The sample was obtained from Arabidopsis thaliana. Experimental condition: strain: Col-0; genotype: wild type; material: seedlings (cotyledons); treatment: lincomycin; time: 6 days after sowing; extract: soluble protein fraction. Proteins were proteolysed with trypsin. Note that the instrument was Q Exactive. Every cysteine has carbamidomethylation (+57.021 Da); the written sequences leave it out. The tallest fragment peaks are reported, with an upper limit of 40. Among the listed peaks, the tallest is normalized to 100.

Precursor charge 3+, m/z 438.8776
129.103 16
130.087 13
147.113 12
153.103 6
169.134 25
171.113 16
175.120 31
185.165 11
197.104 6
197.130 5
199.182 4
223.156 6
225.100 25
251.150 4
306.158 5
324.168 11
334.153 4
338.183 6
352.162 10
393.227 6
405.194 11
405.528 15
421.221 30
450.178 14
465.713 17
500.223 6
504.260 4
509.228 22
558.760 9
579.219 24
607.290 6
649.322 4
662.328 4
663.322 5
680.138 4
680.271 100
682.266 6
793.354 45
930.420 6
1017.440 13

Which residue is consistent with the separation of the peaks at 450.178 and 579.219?
Measured gap 129.041 versus residue mass 129.043: a match to glutamate (E).

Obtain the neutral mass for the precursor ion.
It is 1313.611 Da, since (m/z − 1.00728) × 3 gives that value.

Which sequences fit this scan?
TPVSHITECDR
Conf.: 99%
Alternative assignments: n/a

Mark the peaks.
175.12 is y1+, 450.18 is y3+, 579.22 is y4+, 680.27 is y5+, 793.35 is y6+, 930.42 is y7+, 465.71 is y7++, 1017.44 is y8+, 509.23 is y8++, 558.76 is y9++, 607.29 is y10++, 405.19 is y10+++, 500.22 is y8-H2O++, 504.26 is b5-H2O+, 171.11 is a2+, 169.13 is int PV-CO, 197.10 is int SH-CO, 197.13 is int PV, 223.16 is int HI-CO, 225.10 is int SH, 251.15 is int HI, 306.16 is int VSH-H2O, 324.17 is int VSH, 338.18 is int SHI, 421.22 is int PVSH, 405.53 is y10+++ M+1